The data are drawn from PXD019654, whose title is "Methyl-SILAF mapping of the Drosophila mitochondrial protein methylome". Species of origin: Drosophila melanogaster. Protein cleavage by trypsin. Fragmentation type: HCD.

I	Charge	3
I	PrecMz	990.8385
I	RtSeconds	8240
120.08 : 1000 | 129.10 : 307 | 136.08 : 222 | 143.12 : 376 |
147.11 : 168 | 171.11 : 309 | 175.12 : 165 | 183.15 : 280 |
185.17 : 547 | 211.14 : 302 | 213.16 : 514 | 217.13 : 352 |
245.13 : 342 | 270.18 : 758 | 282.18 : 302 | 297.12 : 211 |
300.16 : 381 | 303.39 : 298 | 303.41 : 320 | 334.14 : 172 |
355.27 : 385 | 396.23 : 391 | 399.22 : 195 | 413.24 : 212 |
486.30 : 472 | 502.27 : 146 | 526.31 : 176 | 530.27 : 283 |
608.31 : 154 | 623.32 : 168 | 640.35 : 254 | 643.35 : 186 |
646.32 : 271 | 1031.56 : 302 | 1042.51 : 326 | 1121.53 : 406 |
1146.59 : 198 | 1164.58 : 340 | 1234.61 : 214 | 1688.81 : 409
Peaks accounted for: y1 +K (147.11), y4 +PLE (486.30), y5 +C(+57.02) (646.32), y9 (1031.56), y10 +D (1146.59), y15 (1688.81), y19++ (1042.51), y21++ +PF (1164.58), b2 +VL (213.16), b3 +G (270.18), b6 +IEM (643.35), y1-H2O (129.10), a2 (185.17), internal LG-CO (143.12), internal LG (171.11), internal PL-CO (183.15), internal PL (211.14), internal PF-CO (217.13), internal PF (245.13), internal PLA (282.18), internal GIE (300.16), internal PLAN (396.23), internal LGIE (413.24), internal PFPLA (526.31), internal PLANPD (608.31), internal PFPLAN (640.35), immonium F (120.08)
Sequence: VLGIEMPFPLANPDAC(+57.02)VDSGLKC(+57.02)PLEK, probability 0.90
Modifications: carbamidomethylation on C16 and carbamidomethylation on C23; Monoisotopic mass: 2969.4701 Da; Cleavages seen: 10 of 26; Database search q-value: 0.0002; Protein's organism: Drosophila melanogaster; Order not shown by the fragments: V1-L2, I4-M6, P7-F8, P9-N12, P13-V17, S19-K22, P24-E26